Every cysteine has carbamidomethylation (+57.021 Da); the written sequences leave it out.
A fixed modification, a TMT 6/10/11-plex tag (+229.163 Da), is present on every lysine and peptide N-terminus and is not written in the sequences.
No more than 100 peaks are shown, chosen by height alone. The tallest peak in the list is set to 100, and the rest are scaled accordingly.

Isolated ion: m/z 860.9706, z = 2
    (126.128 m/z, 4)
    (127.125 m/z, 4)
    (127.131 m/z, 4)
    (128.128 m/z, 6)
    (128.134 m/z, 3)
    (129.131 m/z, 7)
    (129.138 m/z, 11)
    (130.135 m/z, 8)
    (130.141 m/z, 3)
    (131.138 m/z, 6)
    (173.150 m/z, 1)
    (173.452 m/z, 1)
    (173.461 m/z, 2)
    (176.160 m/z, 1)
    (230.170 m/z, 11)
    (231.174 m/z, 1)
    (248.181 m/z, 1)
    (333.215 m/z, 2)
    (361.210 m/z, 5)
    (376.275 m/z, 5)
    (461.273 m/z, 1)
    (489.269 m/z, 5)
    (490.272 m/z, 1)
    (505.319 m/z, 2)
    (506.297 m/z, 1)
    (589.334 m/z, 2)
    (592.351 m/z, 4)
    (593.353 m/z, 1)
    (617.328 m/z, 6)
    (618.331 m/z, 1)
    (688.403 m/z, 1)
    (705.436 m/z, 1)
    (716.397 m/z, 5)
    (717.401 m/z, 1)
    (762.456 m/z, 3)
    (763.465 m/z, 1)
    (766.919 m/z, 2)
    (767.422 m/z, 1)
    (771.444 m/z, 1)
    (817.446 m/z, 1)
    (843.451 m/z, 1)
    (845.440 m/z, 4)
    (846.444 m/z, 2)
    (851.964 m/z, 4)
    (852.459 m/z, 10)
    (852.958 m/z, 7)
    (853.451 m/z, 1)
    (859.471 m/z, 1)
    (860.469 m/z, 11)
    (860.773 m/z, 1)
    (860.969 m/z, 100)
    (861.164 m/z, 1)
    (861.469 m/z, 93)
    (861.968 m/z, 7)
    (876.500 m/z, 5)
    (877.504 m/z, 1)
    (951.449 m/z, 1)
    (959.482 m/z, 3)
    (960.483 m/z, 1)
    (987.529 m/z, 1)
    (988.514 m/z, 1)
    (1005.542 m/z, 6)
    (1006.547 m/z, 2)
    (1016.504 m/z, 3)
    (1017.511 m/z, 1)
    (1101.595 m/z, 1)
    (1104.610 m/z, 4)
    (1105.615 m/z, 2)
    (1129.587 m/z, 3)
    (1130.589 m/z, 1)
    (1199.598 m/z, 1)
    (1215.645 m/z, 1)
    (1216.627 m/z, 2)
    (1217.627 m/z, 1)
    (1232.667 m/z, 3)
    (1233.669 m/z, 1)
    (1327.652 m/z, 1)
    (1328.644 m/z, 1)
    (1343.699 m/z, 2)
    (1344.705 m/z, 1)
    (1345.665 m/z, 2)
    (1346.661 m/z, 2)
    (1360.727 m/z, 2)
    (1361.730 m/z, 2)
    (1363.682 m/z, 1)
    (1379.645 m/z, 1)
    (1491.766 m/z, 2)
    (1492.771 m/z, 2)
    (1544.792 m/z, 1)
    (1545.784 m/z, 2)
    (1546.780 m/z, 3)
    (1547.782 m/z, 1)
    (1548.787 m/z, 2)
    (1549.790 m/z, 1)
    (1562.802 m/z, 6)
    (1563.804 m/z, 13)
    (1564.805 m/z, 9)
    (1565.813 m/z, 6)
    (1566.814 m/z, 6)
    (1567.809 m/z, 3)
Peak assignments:
reporter 126.128
reporter 127.125
reporter 127.131
reporter 128.128
reporter 128.134
reporter 129.131
reporter 129.138
reporter 130.135
reporter 130.141
reporter 131.138
intact tag 230.170
intact tag M+1 231.174
a1 333.215
b1 361.210
y1 376.275
a2 461.273
b2 489.269
b2 M+1 490.272
y2 505.319
a3 589.334
y3 592.351
y3 M+1 593.353
b3 617.328
b3 M+1 618.331
y4-NH3 688.403
y4 705.436
b4 716.397
b4 M+1 717.401
y5 762.456
y5 M+1 763.465
a5 817.446
b5 845.440
b5 M+1 846.444
p-H2O²⁺ 851.964
p-NH3²⁺ 852.459
p-NH3²⁺ M+1 852.958
p²⁺ 860.969
p²⁺ M+1 861.469
p²⁺ M+2 861.968
y6 876.500
y6 M+1 877.504
b6 959.482
b6 M+1 960.483
y7-H2O 987.529
y7-NH3 988.514
y7 1005.542
y7 M+1 1006.547
b7 1016.504
b7 M+1 1017.511
a8 1101.595
y8 1104.610
y8 M+1 1105.615
b8 1129.587
b8 M+1 1130.589
b9-NH3 1199.598
y9-NH3 1215.645
b9 1216.627
b9 M+1 1217.627
y9 1232.667
y9 M+1 1233.669
b10-H2O 1327.652
b10-H2O M+1 1328.644
y10-NH3 1343.699
y10-NH3 M+1 1344.705
b10 1345.665
b10 M+1 1346.661
y10 1360.727
y10 M+1 1361.730
Suggested sequence: MQQVENGLSEK
Confidence in the match: 99%
Calculated mass: 1719.9231 Da; Explained intensity: 83%; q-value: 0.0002; Protein match: Plasma serine protease inhibitor (SERPINA5, P05154); Taxon: Homo sapiens; Precursor neutral mass: 1719.927 Da

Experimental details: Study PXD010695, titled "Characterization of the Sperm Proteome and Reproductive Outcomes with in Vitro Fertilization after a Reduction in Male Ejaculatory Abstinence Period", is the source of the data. The sample is from Homo sapiens. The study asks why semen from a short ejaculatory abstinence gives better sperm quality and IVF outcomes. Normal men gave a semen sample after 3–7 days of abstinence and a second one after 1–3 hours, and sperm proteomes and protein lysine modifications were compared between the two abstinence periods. The proteins had been digested by trypsin. Instrument and fragmentation method: Orbitrap Fusion, HCD.